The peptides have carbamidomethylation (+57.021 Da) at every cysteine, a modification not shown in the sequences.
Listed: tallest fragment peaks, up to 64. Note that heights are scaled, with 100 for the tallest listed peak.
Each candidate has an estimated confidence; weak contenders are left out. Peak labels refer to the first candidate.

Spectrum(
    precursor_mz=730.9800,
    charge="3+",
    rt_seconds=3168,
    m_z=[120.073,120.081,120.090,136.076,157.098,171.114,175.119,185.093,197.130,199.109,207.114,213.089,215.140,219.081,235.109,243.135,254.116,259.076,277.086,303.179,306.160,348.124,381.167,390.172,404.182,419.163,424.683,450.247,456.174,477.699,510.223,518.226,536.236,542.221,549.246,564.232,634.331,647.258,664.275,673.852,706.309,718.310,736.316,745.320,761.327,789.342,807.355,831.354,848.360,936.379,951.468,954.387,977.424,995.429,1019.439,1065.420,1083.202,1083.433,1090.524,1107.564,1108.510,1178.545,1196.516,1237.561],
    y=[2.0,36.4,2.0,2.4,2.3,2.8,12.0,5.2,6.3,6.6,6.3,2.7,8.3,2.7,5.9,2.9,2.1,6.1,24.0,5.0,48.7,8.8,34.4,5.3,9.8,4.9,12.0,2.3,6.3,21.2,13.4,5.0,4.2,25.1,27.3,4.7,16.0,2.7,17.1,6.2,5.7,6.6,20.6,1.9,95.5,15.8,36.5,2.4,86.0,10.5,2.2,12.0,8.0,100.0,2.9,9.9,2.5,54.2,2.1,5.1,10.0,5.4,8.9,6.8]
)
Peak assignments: 175.12 y1 +R; 306.16 y2 +M; 549.25 y4 +QD; 664.28 y5 +D; 761.33 y6 +P; 381.17 y6^2; 848.36 y7 +S; 424.68 y7^2; 995.43 y8 +F; 1108.51 y9 +L; 1237.56 y10 +E; 199.11 b2 +TP; 536.24 b5 +SSY; 736.32 b7 +EA; 807.36 b8 +A; 954.39 b9 +M[Oxidation]; 1083.43 b10 +E; 1196.52 b11 +L; 977.42 y8-H2O; 518.23 b5-H2O; 718.31 b7-H2O; 789.34 b8-H2O; 936.38 b9-H2O; 1019.44 b10-CH4SO; 1065.42 b10-H2O; 171.11 a2; 157.10 int. PS-CO; 185.09 int. PS; 207.11 int. FS-CO; 213.09 int. PD; 215.14 int. EL-CO; 219.08 int. AM[Oxidation]; 235.11 int. FS; 243.14 int. EL; 259.08 int. M[Oxidation]E-H2O; 277.09 int. M[Oxidation]E; 348.12 int. AM[Oxidation]E; 390.17 int. M[Oxidation]EL; 419.16 int. EAAM[Oxidation]; 456.17 int. PDQD; 564.23 int. PSSYE; 120.08 imm(F); 136.08 imm(Y)
Peptide: TPSSYEAAM[Oxidation]ELFSPDQDMR
Certainty: 90%
Modifications: oxidation on M9
Monoisotopic mass: 2189.9245 Da
Matched intensity: 85%
Bond coverage: 13 of 18
Protein: Uteroglobin (SCGB1A1, P11684)
Residues: 38-56
Residues whose order the peaks leave open: T1-P2, S3-Y5, E6-A7, Q16-D17

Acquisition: This sample is of Homo sapiens origin. Acquired with HCD fragmentation.